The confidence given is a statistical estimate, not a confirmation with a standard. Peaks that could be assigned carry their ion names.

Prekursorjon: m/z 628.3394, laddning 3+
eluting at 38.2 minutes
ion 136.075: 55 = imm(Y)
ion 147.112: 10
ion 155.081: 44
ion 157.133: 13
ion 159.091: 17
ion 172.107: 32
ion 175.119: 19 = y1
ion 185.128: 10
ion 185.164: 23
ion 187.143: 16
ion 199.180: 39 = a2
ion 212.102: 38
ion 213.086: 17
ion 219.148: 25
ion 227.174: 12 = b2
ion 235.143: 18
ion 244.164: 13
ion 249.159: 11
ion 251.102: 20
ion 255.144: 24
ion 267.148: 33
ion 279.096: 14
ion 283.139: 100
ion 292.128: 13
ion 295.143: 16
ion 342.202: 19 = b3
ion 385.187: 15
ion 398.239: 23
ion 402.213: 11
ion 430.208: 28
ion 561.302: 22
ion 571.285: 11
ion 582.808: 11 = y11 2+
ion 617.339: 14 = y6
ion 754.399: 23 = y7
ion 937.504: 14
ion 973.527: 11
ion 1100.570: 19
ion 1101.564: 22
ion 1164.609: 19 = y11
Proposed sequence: LLDYITPDVVHVQSAGR
Match probability: 0.90
Modifications: none
Molecular formula: C84H135N23O26
Monoisotopic mass: 1881.9949 Da
Share of listed intensity explained: 24%
Backbone bonds with an ion: 6 of 16
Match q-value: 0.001
Protein match: Fe-S cluster assembly ATPase SufC (sufC, A0A3G8M8I2)
Observed mass: 1881.996 Da

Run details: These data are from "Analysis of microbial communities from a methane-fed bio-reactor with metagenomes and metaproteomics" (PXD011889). Recorded for this sample: organism: bioreactor microbial community (Methylocystis, Pseudoxanthomonas, Meiothermus); treatment: methane with selenate as electron acceptor. Protease used: trypsin. MS instrument: Q Exactive Plus | fragmentation: HCD.